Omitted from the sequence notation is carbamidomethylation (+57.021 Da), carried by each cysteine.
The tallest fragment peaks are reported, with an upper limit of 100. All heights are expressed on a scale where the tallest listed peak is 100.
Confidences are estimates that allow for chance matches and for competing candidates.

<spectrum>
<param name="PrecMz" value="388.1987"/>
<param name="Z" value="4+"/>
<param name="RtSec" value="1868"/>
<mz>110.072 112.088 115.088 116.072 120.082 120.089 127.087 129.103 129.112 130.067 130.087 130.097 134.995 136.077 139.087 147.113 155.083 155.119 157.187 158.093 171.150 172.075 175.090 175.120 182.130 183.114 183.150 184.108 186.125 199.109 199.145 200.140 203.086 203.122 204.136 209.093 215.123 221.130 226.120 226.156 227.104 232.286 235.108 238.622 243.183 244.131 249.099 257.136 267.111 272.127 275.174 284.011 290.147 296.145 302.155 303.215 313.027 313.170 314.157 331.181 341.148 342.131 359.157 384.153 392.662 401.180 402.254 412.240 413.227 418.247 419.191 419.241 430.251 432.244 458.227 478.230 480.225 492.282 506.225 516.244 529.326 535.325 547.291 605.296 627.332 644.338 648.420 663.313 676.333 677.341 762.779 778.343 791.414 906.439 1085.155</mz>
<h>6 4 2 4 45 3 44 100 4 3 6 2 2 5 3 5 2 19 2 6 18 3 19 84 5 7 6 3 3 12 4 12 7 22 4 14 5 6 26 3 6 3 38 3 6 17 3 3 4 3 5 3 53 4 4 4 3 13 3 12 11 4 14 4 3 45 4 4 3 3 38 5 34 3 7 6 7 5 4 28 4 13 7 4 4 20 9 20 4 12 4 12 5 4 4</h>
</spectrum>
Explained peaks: [(112.088, "immonium R-NH3"), (120.082, "immonium F"), (158.093, "y1-NH3"), (171.150, "VV-CO internal"), (175.090, "AM-CO internal"), (175.120, "y1"), (182.130, "b2-H2O"), (183.114, "b2-NH3"), (199.109, "PE-CO internal"), (199.145, "VV internal"), (200.140, "b2"), (203.086, "AM internal"), (209.093, "PE-H2O internal"), (227.104, "PE internal"), (244.131, "DK internal"), (290.147, "y2"), (302.155, "AMV internal"), (313.170, "b3-H2O"), (314.157, "b3-NH3"), (331.181, "b3"), (342.131, "PED internal"), (359.157, "DKD internal"), (401.180, "y3-H2O"), (402.254, "a4"), (412.240, "b4-H2O"), (413.227, "b4-NH3"), (419.191, "y3"), (430.251, "b4"), (458.227, "VDKD internal"), (506.225, "DKDF internal"), (516.244, "y4"), (529.326, "b5"), (663.313, "y5"), (778.343, "y6"), (906.439, "y7")]
Proposed peptide: KAMVVDKDFPEDR
Match confidence: 99%
Modifications: none; Precursor mass error: +3.3 ppm; Measured neutral mass: 1548.766 Da; Order taken from the database: K1-A2

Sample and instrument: Source organism: Homo sapiens. Fragmentation method: HCD.